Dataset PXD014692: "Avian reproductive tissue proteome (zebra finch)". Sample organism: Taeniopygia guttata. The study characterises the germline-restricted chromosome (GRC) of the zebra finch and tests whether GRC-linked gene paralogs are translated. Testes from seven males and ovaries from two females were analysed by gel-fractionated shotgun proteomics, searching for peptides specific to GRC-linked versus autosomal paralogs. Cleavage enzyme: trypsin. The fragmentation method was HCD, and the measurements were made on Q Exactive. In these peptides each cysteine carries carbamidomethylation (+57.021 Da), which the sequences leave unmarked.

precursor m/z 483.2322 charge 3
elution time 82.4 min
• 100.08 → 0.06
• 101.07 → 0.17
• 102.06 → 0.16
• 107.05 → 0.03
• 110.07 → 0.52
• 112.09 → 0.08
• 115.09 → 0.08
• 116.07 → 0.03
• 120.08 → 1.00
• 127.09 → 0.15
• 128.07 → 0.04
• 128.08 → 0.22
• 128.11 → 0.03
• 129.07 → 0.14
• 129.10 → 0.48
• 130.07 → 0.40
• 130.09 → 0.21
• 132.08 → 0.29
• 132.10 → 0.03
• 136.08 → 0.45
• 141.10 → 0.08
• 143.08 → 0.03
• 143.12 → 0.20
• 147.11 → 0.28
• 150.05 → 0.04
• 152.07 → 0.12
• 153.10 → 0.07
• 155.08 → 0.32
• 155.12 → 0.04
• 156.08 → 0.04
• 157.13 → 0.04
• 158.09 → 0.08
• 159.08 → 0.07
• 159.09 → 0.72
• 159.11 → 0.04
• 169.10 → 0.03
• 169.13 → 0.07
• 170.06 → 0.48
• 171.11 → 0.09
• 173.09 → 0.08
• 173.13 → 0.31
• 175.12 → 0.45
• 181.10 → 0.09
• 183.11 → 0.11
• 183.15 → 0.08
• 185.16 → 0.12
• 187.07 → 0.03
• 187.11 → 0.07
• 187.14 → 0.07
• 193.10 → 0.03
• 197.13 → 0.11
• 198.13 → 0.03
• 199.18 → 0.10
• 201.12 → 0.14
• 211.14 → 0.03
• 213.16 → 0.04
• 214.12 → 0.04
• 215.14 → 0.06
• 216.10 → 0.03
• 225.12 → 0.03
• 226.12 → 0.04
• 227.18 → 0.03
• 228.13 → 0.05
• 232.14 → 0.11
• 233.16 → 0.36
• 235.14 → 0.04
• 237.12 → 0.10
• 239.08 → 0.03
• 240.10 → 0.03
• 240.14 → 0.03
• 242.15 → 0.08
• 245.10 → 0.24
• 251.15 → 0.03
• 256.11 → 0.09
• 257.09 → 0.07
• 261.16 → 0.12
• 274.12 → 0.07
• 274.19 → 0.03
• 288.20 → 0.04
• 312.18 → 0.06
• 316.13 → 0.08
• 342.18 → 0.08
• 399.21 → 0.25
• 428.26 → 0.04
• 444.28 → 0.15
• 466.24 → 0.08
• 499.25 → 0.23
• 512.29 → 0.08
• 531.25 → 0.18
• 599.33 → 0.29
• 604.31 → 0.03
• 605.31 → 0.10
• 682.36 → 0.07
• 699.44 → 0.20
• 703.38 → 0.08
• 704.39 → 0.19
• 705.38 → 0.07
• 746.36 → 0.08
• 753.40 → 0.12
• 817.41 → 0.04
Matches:
1. WSLPM(ox)AM(ox)SISHR | confident
Mods: oxidation on M5 and oxidation on M7 | Formula: C62H98N18O18S2 | Precursor error: -0.0 ppm | Intensity explained: 26% | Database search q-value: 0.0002 | Protein's organism: Taeniopygia guttata | Neutral mass: 1446.675 Da | Stretches of unproven order: W1-S2, P4-M5
Peak assignments: Imm-W = 159.09, Imm-H = 110.07, y1 = 175.12, y5 = 599.33, y3 = 399.21, y9-CH4SO^2 = 499.25, y9^2 = 531.25, y7-CH4SO = 753.40, b2-H2O = 256.11, y4 = 512.29, y6 = 746.36, int. PM(ox)A = 316.13, y1-NH3 = 158.09, Imm-R-NH3 = 112.09, b4-H2O = 466.24, y6-CH4SO = 682.36, b2 = 274.12, y2 = 312.18, y7 = 817.41